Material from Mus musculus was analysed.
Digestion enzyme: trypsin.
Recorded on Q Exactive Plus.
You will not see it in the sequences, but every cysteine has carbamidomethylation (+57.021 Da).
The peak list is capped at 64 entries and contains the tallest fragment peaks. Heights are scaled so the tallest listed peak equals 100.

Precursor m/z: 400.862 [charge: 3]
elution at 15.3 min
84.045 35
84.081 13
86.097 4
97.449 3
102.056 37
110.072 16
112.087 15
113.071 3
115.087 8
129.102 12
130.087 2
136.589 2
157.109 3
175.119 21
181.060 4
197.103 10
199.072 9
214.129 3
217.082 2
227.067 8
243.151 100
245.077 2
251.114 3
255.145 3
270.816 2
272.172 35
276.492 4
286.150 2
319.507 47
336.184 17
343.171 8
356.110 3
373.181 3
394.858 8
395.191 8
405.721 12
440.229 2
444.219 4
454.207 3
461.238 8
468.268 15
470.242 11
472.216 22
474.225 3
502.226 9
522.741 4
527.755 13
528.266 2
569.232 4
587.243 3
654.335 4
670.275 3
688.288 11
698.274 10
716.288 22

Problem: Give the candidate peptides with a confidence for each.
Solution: EDERGEGRPR
Match confidence: high, 99%

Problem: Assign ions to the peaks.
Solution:
175.119	y1 +R
272.172	y2 +P
136.589	y2++
243.151	y4++ +GR
336.184	y6++ +GE
276.492	y7+++ +R
319.507	y8+++ +E
245.077	b2 +ED
587.243	b5 +ERG
716.288	b6 +E
157.109	y1-H2O
255.145	y2-NH3
468.268	y4-NH3
654.335	y6-NH3
405.721	y7-NH3++
470.242	y8-NH3++
527.755	y9-NH3++
227.067	b2-H2O
356.110	b3-H2O
569.232	b5-H2O
698.274	b6-H2O
102.056	a1
217.082	a2
688.288	a6
394.858	prec-H2O+++
395.191	prec-NH3+++
214.129	internal-RG
286.150	internal-ER
343.171	internal-ERG
472.216	internal-ERGE
84.045	imm E-H2O
112.087	imm R-NH3